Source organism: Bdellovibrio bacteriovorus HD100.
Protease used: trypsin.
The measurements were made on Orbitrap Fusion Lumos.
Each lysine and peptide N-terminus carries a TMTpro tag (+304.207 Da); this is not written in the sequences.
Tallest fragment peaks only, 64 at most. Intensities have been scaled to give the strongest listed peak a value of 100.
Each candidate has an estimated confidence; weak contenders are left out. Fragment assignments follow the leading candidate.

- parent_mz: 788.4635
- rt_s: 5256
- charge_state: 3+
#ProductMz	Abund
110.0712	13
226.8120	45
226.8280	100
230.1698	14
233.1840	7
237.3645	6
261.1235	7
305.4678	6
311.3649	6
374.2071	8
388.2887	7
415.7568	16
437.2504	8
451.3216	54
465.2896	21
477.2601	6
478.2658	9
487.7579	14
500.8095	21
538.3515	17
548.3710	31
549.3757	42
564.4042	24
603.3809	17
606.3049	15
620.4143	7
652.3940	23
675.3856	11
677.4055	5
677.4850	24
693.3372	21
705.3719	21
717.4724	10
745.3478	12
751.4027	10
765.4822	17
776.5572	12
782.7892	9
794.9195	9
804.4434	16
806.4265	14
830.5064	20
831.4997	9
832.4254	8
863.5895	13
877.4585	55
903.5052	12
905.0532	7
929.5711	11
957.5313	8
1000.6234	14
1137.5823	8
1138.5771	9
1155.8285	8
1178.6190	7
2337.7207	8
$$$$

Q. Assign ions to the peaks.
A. y1 +K (451.3216) | y2 +L (564.4042) | y3 +L (677.4850) | y4 +V (776.5572) | y5 +S (863.5895) | b4 (693.3372) | b5 +I (806.4265) | b6 +A (877.4585) | b8 +PY (1137.5823) | precursor-NH3^3 (782.7892) | PYL internal (374.2071) | LHSV internal (437.2504) | imm. H (110.0712) | b8+i (1138.5771)

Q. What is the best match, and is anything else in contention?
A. GESDIAPYLLHSVLLK
Reliability: near certain